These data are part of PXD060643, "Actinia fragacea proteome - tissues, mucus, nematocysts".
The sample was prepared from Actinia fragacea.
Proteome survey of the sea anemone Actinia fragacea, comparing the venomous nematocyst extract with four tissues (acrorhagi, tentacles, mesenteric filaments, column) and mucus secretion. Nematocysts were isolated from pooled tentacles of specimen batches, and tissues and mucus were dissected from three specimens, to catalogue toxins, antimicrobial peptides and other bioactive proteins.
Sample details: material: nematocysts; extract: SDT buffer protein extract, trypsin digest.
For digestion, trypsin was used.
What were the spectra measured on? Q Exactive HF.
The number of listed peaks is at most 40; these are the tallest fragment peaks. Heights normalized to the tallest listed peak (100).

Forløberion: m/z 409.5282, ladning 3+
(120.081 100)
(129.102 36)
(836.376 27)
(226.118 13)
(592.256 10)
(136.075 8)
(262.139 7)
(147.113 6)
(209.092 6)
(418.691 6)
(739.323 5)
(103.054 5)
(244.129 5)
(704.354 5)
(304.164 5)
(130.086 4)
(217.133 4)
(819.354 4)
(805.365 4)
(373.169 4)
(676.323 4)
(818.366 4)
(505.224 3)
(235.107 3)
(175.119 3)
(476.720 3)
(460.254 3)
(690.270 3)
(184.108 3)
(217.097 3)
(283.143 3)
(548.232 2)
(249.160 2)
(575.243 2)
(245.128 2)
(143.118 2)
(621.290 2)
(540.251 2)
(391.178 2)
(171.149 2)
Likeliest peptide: FDKPFSNEDK
Estimated probability: 0.99
Modified residues: none | Chemical formula: C55H79N13O19 | Precursor mass error: +1.0 ppm | Explained intensity: 75% | Protein: Calreticulin (LOC116307343, A0A6P8J0L6) | Protein positions: 79-88 | Order taken from the database: D2-K3
Explained peaks: 120.081 (imm. F), 129.102 (y1-H2O), 836.376 (y7), 592.256 (y5), 262.139 (y2), 147.113 (y1), 418.691 (y7^2), 739.323 (y6), 244.129 (y2-H2O), 130.086 (y1-NH3), 217.133 (internal PF-CO), 373.169 (y3-H2O), 818.366 (y7-H2O), 505.224 (y4), 235.107 (a2), 460.254 (internal KPFS), 690.270 (internal PFSNED), 575.243 (internal PFSNE), 245.128 (internal PF), 540.251 (y9^2), 391.178 (y3)